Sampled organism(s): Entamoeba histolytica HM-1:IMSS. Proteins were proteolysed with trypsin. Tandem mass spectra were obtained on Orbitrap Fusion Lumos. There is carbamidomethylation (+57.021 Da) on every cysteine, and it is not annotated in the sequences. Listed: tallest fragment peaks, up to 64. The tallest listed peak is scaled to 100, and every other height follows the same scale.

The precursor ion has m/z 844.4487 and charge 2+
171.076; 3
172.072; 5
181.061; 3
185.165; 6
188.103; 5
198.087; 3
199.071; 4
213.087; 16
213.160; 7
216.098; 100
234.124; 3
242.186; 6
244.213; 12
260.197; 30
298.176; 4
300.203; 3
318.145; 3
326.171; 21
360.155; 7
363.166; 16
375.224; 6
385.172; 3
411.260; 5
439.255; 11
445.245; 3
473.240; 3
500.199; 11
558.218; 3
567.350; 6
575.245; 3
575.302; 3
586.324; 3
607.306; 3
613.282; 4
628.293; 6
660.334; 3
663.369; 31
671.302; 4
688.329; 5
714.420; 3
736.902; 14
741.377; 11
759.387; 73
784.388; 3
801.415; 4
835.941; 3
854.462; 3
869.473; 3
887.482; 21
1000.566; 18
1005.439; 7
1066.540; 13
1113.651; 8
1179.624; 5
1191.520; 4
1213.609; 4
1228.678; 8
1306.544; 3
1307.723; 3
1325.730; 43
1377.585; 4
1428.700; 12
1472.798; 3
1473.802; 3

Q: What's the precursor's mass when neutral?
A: Taking the proton mass 1.00728 off the m/z and then multiplying by 2 gives 1686.883 Da.

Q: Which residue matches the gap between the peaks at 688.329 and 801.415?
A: With a residue mass of 113.084, leucine or isoleucine (L/I) matches the gap of 113.086.

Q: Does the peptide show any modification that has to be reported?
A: Negative.

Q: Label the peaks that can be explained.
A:
- 260.197: y2+ +IK
- 375.224: y3+ +D
- 575.302: y5+ +AE
- 759.387: y7+ +PS
- 887.482: y8+ +K
- 1000.566: y9+ +L
- 1113.651: y10+ +I
- 1228.678: y11+ +D
- 1325.730: y12+ +P
- 663.369: y12++
- 1472.798: y13+ +F
- 736.902: y13++
- 216.098: b2+ +TN
- 363.166: b3+ +F
- 575.245: b5+ +PD
- 688.329: b6+ +I
- 801.415: b7+ +L
- 1428.700: b13+
- 242.186: y2-H2O+
- 741.377: y7-H2O+
- 869.473: y8-H2O+
- 1307.723: y12-H2O+
- 198.087: b2-H2O+
- 199.071: b2-NH3+
- 558.218: b5-NH3+
- 671.302: b6-NH3+
- 784.388: b7-NH3+
- 188.103: a2+
- 660.334: a6+
- 835.941: p-NH3++
- 213.087: internal PD
- 326.171: internal PDI
- 360.155: internal FPD
- 385.172: internal PSAE
- 439.255: internal PDIL
- 473.240: internal FPDI
- 500.199: internal PSAED
- 567.350: internal PDILK
- 613.282: internal PSAEDI
- 1473.802: y13+ 13C

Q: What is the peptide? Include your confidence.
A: TNFPDILKPSAEDIK, very high

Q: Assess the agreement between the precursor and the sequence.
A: Since the calculated m/z is 844.4487, the error works out to 0.0 ppm.

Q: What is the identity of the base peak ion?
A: The ion observed at m/z 216.098 is b2+. It represents the first 2 residues (TN), charge 1+.

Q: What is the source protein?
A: Small ribosomal subunit protein uS2 (EHI_081410, C4M5A0), residues 7 to 21.